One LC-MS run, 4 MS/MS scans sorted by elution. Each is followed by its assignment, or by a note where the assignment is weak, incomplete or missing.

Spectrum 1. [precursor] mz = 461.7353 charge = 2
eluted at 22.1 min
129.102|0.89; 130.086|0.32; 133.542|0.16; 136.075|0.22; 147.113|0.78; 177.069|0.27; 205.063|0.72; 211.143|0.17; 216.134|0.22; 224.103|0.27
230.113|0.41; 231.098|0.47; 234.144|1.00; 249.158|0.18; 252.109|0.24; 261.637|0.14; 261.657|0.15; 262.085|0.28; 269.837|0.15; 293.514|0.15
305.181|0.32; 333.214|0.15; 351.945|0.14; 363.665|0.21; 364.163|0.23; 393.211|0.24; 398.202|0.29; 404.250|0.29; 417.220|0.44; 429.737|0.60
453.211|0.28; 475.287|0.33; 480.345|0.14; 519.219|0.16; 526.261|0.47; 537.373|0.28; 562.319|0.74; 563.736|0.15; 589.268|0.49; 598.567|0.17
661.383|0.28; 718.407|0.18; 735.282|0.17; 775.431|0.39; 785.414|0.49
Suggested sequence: M(+15.99)GGVSAAVSK [very high, 99%]
Monoisotopic mass: 921.4590 Da; Bonds covered: 9 of 9
Marked peaks: 129.102 -> y1-18; 130.086 -> y1-17; 147.113 -> y1; 177.069 -> a2; 205.063 -> b2; 216.134 -> y2-18; 230.113 -> SAA internal; 234.144 -> y2; 262.085 -> b3; 333.214 -> y3; 404.250 -> y4; 429.737 -> p-64(2+); 475.287 -> y5; 519.219 -> b6; 526.261 -> b7-64; 562.319 -> y6; 661.383 -> y7; 718.407 -> y8; 775.431 -> y9

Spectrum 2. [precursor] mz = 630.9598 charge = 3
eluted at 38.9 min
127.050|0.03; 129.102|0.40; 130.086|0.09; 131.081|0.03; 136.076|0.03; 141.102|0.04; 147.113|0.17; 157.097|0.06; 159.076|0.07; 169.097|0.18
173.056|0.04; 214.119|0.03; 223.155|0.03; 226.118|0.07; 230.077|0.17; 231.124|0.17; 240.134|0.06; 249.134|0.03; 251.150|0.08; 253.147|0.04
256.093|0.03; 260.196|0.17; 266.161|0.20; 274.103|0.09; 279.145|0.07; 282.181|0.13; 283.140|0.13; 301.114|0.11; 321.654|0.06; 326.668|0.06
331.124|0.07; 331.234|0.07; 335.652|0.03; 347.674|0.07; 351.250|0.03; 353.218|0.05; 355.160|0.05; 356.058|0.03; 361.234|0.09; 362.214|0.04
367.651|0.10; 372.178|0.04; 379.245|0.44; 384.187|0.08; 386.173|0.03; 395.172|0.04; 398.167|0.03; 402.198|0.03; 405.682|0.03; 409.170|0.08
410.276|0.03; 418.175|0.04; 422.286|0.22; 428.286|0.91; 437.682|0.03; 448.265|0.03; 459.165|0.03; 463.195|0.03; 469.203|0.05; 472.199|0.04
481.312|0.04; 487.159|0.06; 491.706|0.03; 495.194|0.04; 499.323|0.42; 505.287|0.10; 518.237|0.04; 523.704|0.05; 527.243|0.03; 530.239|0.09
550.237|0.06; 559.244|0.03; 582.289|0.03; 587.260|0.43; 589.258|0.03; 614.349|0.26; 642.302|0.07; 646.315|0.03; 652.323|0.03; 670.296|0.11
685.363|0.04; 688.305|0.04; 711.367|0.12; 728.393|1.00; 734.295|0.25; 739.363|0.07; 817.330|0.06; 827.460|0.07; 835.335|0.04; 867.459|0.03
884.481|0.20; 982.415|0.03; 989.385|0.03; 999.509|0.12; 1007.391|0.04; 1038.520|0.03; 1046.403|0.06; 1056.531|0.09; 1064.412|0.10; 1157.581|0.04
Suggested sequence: KHIC(+47.98)GM(+15.99)TGDGVNDAPALK [high, 90%]
Monoisotopic mass: 1889.8611 Da; Bonds covered: 16 of 17
Marked peaks: 129.102 -> y1-18; 130.086 -> y1-17; 131.081 -> TG-28 internal; 141.102 -> AP-28 internal; 147.113 -> y1; 157.097 -> GV internal; 159.076 -> TG internal; 169.097 -> AP internal; 173.056 -> GD internal; 214.119 -> VN internal; 223.155 -> HI-28 internal; 230.077 -> ND internal; 240.134 -> APA internal; 249.134 -> b2-17; 251.150 -> HI internal; 256.093 -> TGD-18 internal; 260.196 -> y2; 266.161 -> b2; 274.103 -> TGD internal; 282.181 -> PAL internal; 301.114 -> NDA internal; 331.124 -> TGDG internal; 331.234 -> y3; 351.250 -> a3; 353.218 -> APAL internal; 355.160 -> DAPA internal; 356.058 -> C(+47.98)GM(+15.99) internal; 361.234 -> b3-18; 362.214 -> b3-17; 367.651 -> b6(2+); 379.245 -> b3; 398.167 -> NDAP internal; 409.170 -> b7-18(2+); 410.276 -> y4-18; 418.175 -> b7(2+); 428.286 -> y4; 437.682 -> b8-18(2+); 459.165 -> HIC(+47.98)G internal; 495.194 -> b9-18(2+); 499.323 -> y5; 523.704 -> b10-18(2+); 530.239 -> b4; 587.260 -> b5; 614.349 -> y6; 670.296 -> b6-64; 711.367 -> y7-17; 728.393 -> y7; 734.295 -> b6; 817.330 -> b7-18; 827.460 -> y8; 835.335 -> b7; 867.459 -> y9-17; 884.481 -> y9; 989.385 -> b9-18; 999.509 -> y10; 1007.391 -> b9; 1038.520 -> y11-18; 1046.403 -> b10-18; 1056.531 -> y11; 1064.412 -> b10; 1157.581 -> y12

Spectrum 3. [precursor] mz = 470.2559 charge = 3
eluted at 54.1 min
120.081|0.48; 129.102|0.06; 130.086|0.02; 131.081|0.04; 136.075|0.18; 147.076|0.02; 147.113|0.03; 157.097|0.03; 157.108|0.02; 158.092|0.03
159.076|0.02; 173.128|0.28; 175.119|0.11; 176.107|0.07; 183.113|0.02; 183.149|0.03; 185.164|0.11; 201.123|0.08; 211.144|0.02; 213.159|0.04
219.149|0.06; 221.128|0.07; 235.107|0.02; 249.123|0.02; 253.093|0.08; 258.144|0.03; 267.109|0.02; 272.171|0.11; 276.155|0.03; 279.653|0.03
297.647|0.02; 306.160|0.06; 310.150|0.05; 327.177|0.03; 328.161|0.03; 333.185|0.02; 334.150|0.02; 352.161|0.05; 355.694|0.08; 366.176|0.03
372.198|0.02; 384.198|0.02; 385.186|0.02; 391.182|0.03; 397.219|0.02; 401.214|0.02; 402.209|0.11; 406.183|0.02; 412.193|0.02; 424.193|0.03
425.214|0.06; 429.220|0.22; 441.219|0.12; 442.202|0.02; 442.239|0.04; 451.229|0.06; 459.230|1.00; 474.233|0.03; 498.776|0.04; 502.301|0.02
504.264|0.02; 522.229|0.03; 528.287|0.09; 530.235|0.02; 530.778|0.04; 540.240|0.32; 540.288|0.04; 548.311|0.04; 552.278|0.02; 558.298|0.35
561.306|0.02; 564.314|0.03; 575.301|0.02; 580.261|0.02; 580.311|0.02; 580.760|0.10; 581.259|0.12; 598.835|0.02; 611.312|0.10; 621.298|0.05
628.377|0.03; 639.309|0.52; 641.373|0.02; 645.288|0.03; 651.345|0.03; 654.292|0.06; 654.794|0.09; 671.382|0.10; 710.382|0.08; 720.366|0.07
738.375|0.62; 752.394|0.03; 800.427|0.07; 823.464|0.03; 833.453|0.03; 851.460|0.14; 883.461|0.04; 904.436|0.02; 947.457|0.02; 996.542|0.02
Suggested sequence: SSIHDVVLVGGST(-18.01)R [low, 50%]; SSIHDVVLVGGS(-18.01)TR [low, 40%]
Too few site-determining ions to place the modification firmly.
Marked peaks for the leading candidate: 129.102 -> VG-28 internal; 147.076 -> a2; 157.097 -> VG internal; 157.108 -> y1-18; 158.092 -> y1-17; 173.128 -> SI-28 internal; 175.119 -> y1; 183.113 -> SI-18 internal; 185.164 -> VL-28 internal; 201.123 -> SI internal; 213.159 -> VL internal; 253.093 -> HD internal; 279.653 -> y6(2+); 327.177 -> y3-18; 328.161 -> y3-17; 352.161 -> HDV internal; 366.176 -> IHD internal; 384.198 -> y4-18; 385.186 -> y4-17; 397.219 -> a4; 402.209 -> y4; 425.214 -> b4; 441.219 -> y5-18; 442.202 -> y5-17; 451.229 -> HDVV internal; 459.230 -> y5; 522.229 -> b5-18; 540.240 -> b5; 540.288 -> y6-18; 558.298 -> y6; 561.306 -> y11(2+); 611.312 -> a6; 621.298 -> b6-18; 639.309 -> b6; 671.382 -> y7; 710.382 -> a7; 720.366 -> b7-18; 738.375 -> b7; 823.464 -> a8; 833.453 -> b8-18; 851.460 -> b8

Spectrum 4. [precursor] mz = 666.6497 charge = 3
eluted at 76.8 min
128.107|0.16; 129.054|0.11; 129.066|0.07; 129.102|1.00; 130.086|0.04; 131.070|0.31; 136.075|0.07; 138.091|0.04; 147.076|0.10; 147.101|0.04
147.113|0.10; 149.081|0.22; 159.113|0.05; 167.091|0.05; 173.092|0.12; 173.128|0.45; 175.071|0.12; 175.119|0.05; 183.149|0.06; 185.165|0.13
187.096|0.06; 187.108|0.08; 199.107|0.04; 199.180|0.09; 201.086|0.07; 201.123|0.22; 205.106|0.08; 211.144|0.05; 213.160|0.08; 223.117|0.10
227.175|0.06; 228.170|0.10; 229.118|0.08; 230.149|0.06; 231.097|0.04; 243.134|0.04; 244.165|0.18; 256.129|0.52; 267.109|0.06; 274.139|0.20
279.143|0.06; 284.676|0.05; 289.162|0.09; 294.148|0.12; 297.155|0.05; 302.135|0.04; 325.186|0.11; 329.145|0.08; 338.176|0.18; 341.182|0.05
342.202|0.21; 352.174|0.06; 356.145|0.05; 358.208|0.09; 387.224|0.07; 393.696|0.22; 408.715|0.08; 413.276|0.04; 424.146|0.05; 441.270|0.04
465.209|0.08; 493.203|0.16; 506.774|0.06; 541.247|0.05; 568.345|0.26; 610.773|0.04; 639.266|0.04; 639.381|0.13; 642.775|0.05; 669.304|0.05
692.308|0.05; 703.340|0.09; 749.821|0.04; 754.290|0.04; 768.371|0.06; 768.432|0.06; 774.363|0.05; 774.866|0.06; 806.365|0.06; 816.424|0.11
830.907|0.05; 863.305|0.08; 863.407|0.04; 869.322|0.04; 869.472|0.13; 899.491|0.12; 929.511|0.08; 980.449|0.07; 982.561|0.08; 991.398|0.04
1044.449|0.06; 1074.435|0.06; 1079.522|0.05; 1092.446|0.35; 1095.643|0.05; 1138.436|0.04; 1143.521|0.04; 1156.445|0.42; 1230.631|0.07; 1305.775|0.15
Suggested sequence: SSVLLDVKPW(+3.99)DDETDM(+15.99)K [high, 90%]
Monoisotopic mass: 1996.9299 Da; Bonds covered: 12 of 16; From protein: Translation elongation factor EF1B beta/delta subunit guanine nucleotide exchange domain-containing protein (MARPO_0064s0033, A0A2R6WR75)
Marked peaks: 129.102 -> y1-18; 130.086 -> y1-17; 147.076 -> a2; 147.113 -> y1; 175.071 -> b2; 230.149 -> y2-64; 256.129 -> b3-18; 274.139 -> b3; 294.148 -> y2; 342.202 -> LLD internal; 387.224 -> b4; 413.276 -> SVLL internal; 441.270 -> VLLD internal; 610.773 -> y10-64(2+); 639.266 -> y5; 642.775 -> y10(2+); 692.308 -> y11(2+); 749.821 -> y12(2+); 754.290 -> y6; 774.363 -> y13-64(2+); 774.866 -> y13-64(2+) iso1; 806.365 -> y13(2+); 869.322 -> y7; 1092.446 -> y9-64; 1138.436 -> y9-18; 1156.445 -> y9

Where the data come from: Organism of origin: Marchantia polymorpha. Enzyme used for proteolysis: trypsin. The fragmentation method was HCD, and the measurements were made on Orbitrap Exploris 480.